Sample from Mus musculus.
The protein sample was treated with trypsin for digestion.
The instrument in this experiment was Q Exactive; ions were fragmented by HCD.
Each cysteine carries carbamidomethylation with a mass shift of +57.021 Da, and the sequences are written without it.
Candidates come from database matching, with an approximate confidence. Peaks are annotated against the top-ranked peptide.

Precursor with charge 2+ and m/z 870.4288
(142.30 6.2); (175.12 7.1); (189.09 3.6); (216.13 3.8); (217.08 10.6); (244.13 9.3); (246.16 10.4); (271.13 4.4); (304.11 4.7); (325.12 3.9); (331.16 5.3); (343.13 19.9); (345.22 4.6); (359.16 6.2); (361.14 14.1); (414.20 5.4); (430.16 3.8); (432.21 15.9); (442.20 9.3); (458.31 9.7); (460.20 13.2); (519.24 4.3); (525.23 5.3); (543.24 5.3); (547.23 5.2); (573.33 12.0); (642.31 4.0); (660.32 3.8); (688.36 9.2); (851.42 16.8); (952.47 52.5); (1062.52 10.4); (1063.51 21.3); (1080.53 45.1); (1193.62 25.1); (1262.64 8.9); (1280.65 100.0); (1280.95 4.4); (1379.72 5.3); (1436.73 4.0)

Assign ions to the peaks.
y1 175.12 | a2 189.09 | b2 217.08 | SGV internal 244.13 | y2 246.16 | b3 304.11 | SGVS internal 331.16 | b4-H2O 343.13 | y3 345.22 | DSGV internal 359.16 | b4 361.14 | a5 432.21 | b5-H2O 442.20 | y4 458.31 | b5 460.20 | a6 519.24 | b6 547.23 | y5 573.33 | b7-H2O 642.31 | b7 660.32 | y6 688.36 | y7 851.42 | y8 952.47 | y9-H2O 1062.52 | y9-NH3 1063.51 | y9 1080.53 | y10 1193.62 | y11-H2O 1262.64 | y11 1280.65 | y12 1379.72 | y13 1436.73

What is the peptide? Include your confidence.
TDSGVSLQTYDDLVAR
Chance of being right: 0.99
Could also be: none

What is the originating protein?
Growth/differentiation factor 15 (Gdf15, Q9Z0J7), residues 283 to 298.